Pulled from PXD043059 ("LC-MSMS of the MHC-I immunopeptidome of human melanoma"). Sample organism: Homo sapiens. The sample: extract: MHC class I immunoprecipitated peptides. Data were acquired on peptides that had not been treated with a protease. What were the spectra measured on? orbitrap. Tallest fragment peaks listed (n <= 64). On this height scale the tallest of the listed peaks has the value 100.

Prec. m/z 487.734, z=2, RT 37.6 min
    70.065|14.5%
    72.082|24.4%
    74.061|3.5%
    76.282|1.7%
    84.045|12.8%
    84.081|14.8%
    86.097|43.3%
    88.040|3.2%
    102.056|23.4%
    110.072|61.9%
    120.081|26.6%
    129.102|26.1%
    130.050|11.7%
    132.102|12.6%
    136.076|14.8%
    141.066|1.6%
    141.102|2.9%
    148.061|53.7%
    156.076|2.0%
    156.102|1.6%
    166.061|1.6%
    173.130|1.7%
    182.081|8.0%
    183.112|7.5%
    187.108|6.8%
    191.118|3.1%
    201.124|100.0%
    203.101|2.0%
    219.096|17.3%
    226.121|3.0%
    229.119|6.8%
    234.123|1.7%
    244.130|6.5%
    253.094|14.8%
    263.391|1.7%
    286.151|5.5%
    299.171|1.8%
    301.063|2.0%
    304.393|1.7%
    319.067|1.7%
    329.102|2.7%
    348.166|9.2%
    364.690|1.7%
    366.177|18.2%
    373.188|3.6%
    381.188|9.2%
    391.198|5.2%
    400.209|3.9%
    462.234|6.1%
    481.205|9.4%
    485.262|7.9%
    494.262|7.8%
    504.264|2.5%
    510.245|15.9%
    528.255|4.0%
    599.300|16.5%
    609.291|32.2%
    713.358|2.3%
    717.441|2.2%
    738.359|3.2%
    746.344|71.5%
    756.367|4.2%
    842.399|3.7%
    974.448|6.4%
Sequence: DIHDKFAE [almost certain]
Mods: none
Theoretical neutral mass: 973.4505 Da
Matched intensity: 72%
Bond coverage: 6 of 7
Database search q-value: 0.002
Source protein: RNA-binding protein 8A (RBM8A, Q9Y5S9)
Organism: Homo sapiens
Precursor neutral mass: 973.453 Da
Annotated peaks: imm E-H2O = 84.045, imm K-NH3 = 84.081, imm L/I = 86.097, a(1) = 88.040, imm E = 102.056, imm H = 110.072, imm F = 120.081, y(1)-H2O = 130.050, y(1) = 148.061, a(2) = 201.124, y(2) = 219.096, b(2) = 229.119, int. DK = 244.130, int. HD = 253.094, b(3)-H2O = 348.166, b(3) = 366.177, int. HDK = 381.188, int. DKF = 391.198, int. DKFA = 462.234, b(4) = 481.205, y(4) = 494.262, int. HDKF = 528.255, b(5) = 609.291, b(6)-H2O = 738.359, y(6) = 746.344, b(6) = 756.367, y(7)-NH3 = 842.399